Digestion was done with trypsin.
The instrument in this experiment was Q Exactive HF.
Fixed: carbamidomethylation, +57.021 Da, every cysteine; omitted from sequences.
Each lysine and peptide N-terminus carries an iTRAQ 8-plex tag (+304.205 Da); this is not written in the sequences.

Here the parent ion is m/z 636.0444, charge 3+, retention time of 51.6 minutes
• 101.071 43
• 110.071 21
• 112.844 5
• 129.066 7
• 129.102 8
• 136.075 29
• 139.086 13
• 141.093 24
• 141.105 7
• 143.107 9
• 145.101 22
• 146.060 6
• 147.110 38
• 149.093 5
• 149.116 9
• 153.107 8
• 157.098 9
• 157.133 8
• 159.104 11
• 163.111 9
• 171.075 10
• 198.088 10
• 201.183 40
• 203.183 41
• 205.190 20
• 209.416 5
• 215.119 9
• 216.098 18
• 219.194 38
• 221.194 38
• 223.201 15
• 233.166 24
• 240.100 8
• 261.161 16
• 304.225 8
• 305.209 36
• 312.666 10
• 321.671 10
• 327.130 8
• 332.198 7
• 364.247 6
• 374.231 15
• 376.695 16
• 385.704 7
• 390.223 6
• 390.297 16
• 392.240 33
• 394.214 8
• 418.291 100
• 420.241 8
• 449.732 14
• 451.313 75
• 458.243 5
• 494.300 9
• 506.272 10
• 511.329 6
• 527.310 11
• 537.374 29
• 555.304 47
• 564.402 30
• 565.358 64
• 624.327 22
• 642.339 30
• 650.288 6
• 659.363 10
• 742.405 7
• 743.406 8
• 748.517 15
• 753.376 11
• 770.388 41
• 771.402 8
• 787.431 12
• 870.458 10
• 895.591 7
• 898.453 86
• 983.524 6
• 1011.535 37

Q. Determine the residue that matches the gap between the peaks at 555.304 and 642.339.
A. Subtraction gives 87.035, which matches the residue mass of serine (S) (87.032).

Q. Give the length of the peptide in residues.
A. The peptide is 11 residues long.

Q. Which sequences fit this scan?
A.
* SYSQQLFLALK | confident, 99%

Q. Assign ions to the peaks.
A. immonium Q = 101.071, immonium Y = 136.075, intact tag = 305.209, a1 = 364.247, b1 = 392.240, y1 = 451.313, a2 = 527.310, b2 = 555.304, y2 = 564.402, b3-H2O = 624.327, b3 = 642.339, y4 = 748.517, b4-NH3 = 753.376, b4 = 770.388, a5 = 870.458, y5 = 895.591, b5 = 898.453, b6 = 1011.535

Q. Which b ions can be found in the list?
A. b1, b2, b3, b4, b5 and b6.